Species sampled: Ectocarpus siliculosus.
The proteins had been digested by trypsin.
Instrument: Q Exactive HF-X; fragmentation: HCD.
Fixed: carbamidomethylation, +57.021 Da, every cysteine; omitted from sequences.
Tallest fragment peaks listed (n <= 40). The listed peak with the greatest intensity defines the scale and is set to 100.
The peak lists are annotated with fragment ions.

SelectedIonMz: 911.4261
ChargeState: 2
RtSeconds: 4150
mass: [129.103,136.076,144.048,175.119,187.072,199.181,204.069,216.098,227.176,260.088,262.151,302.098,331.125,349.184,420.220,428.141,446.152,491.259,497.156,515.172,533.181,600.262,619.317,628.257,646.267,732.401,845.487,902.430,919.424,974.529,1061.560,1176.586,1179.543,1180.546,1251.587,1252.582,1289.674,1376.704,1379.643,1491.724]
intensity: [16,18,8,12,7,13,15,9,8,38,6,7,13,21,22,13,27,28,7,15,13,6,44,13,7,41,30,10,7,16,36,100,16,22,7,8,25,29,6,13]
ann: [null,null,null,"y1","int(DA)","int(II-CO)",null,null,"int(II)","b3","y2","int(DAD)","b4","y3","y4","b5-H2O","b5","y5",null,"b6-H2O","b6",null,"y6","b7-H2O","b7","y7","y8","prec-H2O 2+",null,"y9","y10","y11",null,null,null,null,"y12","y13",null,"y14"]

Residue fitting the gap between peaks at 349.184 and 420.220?
A difference of 71.036 is observed; it matches alanine (A), residue mass 71.037.

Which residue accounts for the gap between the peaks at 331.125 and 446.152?
Delta = 115.027; match: aspartate (D) (residue mass 115.027).

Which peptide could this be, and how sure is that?
SGDADSIDSEIIQAASSR
Certainty: 0.99
Not ruled out: nothing close

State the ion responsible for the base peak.
m/z 1176.586 is labelled y11, which refers to the last 11 residues (DSEIIQAASSR), charge 1+.